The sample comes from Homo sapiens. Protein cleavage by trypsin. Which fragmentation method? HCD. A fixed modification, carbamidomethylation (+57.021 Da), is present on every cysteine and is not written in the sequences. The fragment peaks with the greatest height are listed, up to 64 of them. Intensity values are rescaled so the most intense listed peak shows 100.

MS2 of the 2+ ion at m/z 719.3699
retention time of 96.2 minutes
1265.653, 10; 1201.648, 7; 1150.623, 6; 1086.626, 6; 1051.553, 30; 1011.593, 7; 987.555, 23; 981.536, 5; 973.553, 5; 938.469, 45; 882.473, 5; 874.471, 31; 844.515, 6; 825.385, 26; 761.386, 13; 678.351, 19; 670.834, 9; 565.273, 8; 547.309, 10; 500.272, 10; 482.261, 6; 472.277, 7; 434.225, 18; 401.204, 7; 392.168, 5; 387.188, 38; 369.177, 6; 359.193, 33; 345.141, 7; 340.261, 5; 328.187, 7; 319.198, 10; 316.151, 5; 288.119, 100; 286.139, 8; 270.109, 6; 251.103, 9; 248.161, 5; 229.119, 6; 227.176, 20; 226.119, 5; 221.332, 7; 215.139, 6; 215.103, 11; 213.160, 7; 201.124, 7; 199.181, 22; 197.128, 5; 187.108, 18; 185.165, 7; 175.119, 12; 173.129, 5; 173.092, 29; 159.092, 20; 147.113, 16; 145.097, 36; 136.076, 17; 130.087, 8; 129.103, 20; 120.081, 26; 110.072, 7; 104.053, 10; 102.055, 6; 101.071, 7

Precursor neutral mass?
First m/z − 1.00728, then × 2: 1436.725 Da.

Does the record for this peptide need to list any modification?
Yes. Modification list: oxidation on M7.

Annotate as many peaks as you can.
M immonium 104.053, y(1)-H2O 129.103, y(1)-NH3 130.087, a(2) 145.097, y(1) 147.113, b(2) 173.092, internal VI-CO 185.165, internal DV-CO 187.108, internal II-CO 199.181, internal LD-CO 201.124, internal VI 213.160, internal DV 215.103, internal II 227.176, internal LD 229.119, y(2) 248.161, b(3)-H2O 270.109, internal ADV 286.139, b(3) 288.119, y(3) 319.198, internal DVI 328.187, a(4) 359.193, b(4)-H2O 369.177, b(4) 387.188, internal IM[Oxidation]M 392.168, internal LDAT 401.204, y(4) 434.225, a(5) 472.277, b(5)-H2O 482.261, b(5) 500.272, y(5) 547.309, y(6) 678.351, y(7)-CH4SO 761.386, y(7) 825.385, y(8)-CH4SO 874.471, y(8) 938.469, y(9)-CH4SO 987.555, y(9) 1051.553, y(10)-CH4SO 1086.626, y(10) 1150.623, y(11)-CH4SO 1201.648, y(11) 1265.653

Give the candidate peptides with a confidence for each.
TADVIIM[Oxidation]MLDATK (confidence 95%)